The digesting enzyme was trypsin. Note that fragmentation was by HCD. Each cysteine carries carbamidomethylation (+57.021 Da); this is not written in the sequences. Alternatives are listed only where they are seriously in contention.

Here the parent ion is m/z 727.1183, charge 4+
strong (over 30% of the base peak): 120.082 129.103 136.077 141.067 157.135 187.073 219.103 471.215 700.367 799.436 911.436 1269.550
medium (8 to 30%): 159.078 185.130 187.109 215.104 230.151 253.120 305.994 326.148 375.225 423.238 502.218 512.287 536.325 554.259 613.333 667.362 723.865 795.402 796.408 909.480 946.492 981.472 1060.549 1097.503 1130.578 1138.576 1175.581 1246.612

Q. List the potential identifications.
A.
  ADVDTKPAYQNLSQKADNFVSTHLDK, 0.99

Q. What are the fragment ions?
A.
m/z 700.367: y6
m/z 129.103: y1-H2O
m/z 136.077: imm Y
m/z 799.436: y7
m/z 187.073: b2
m/z 120.082: imm F
m/z 326.148: int. STH
m/z 1138.576: y20²⁺
m/z 159.078: a2
m/z 512.287: y4
m/z 1246.612: y11
m/z 230.151: int. TK
m/z 613.333: y5
m/z 502.218: b5
m/z 795.402: y14²⁺
m/z 1060.549: y9
m/z 215.104: int. DV
m/z 375.225: y3
m/z 1175.581: y10
m/z 187.109: int. VS

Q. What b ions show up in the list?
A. b2 and b5.

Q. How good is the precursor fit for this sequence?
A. The computed m/z is 727.1136; the error is therefore +6.4 ppm.